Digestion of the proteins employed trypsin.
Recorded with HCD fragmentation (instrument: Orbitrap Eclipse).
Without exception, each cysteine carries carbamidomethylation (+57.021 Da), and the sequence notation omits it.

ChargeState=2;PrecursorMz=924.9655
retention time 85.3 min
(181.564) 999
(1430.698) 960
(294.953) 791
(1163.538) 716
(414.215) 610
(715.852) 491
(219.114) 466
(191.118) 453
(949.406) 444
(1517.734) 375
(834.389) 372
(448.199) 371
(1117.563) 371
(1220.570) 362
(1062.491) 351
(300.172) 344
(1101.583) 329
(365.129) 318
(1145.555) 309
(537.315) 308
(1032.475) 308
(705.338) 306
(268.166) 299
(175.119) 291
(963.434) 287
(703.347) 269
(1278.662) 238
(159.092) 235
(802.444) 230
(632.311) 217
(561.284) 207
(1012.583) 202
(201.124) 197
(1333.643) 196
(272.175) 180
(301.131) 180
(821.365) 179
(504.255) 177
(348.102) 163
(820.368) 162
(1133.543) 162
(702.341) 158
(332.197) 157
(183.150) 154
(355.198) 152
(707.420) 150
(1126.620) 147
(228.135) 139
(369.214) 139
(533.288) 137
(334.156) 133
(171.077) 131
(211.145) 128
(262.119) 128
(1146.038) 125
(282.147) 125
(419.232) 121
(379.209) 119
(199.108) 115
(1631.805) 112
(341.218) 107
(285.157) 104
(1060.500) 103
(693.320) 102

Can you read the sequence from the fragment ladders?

The precursor m/z of 924.9655 at charge 2+ translates to a neutral mass of 1847.916 Da.

y series (read from the C-terminus; start 19.018, water plus a proton):
y1 175.119: +156.101 = R
y3 379.209: +204.090 = a mass that would fit F + G
y5 705.338: +326.129 = perhaps Y + Y
y6 820.368: +115.030 = D
y7 949.406: +129.038 = E
y8 1062.491: +113.085 = L/I
y9 1163.538: +101.047 = T
y 1333.643: +170.105 = a mass that would fit A + V, or G + L/I
y 1430.698: +97.055 = P
y 1517.734: +87.036 = S
Going from the last y ion to the whole peptide (MH+): 331.19 = a gap, left open

With a proton (1.007) as the starting point, the b ladder from the N-terminus reads:
b2 219.114: +218.107 = a mass that would fit A + F
b3 332.197: +113.083 = L/I
b4 419.232: +87.035 = S

These singly charged ions give only part of the sequence: <218.107>LSP<170.105>TLED<326.129><204.090>R. L is written for L/I.

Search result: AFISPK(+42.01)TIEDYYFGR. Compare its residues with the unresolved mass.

The gap of 218.107 is AF, calculated 218.106.
The gap of 170.105 is K(+42.01), calculated 170.106.
The gap of 326.129 is YY, calculated 326.127.
The gap of 204.090 is FG, calculated 204.090.
Total: 1847.909 Da calculated, 1847.916 Da from the precursor.

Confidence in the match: confident
Fragment annotation:
- y11, 1430.698
- y9, 1163.538
- y11++, 715.852
- b2, 219.114
- a2, 191.118
- y7, 949.406
- y12, 1517.734
- y8, 1062.491
- y5, 705.338
- y1, 175.119
- y10, 1333.643
- y6, 820.368
- b3, 332.197
- internal SPK(+42.01), 355.198
- internal PK(+42.01)T, 369.214
- b4, 419.232
- y3, 379.209